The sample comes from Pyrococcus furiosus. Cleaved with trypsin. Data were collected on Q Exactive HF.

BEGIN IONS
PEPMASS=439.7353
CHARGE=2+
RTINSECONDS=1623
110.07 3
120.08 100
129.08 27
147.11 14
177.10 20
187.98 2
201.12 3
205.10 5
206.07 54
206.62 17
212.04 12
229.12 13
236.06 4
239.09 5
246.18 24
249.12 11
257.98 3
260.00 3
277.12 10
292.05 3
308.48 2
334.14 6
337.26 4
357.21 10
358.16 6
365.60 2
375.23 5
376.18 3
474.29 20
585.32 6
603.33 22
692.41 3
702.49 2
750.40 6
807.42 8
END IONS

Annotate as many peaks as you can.
ion	m/z
imm(F)	120.08
y(1)	147.11
internal GF-CO	177.10
internal EV-CO	201.12
internal GF	205.10
internal EV	229.12
y(2)	246.18
internal FE-CO	249.12
internal FE	277.12
internal GFE	334.14
y(3)-H2O	357.21
internal EVE	358.16
y(3)	375.23
internal FEV	376.18
y(4)	474.29
y(5)-H2O	585.32
y(5)	603.33
y(6)	750.40
y(7)	807.42

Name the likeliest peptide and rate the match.
* AGFEVEVK, probability 99%

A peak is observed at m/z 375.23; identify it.
You are looking at y(3) at m/z 375.23, which corresponds to the last 3 residues (EVK), charge 1+.

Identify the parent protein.
Solute-binding protein family 5 domain-containing protein (PF0190, Q8U499), residues 570 to 577.

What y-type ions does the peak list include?
y1, y2, y3, y4, y5, y6 and y7.